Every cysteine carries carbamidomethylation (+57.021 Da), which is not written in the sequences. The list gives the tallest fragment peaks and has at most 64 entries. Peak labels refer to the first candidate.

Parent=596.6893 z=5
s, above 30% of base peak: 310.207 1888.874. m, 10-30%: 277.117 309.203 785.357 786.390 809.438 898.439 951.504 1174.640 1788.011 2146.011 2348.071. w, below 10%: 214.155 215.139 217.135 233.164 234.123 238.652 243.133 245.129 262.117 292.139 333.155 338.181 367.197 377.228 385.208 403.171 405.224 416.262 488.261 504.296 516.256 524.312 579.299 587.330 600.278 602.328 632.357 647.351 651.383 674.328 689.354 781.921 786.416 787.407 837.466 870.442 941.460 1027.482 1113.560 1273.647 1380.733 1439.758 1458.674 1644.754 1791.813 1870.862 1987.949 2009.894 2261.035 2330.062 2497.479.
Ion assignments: no assignments
Peptide call: no peptide assigned

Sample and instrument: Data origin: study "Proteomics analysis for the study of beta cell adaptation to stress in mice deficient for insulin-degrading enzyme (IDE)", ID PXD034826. The material is from Mus musculus. Recorded for this sample: strain: NOD; material: pancreatic islets. The enzyme used for digestion was trypsin. Data were collected on timsTOF. Charge deconvolution was applied to those fragments whose charge was readable.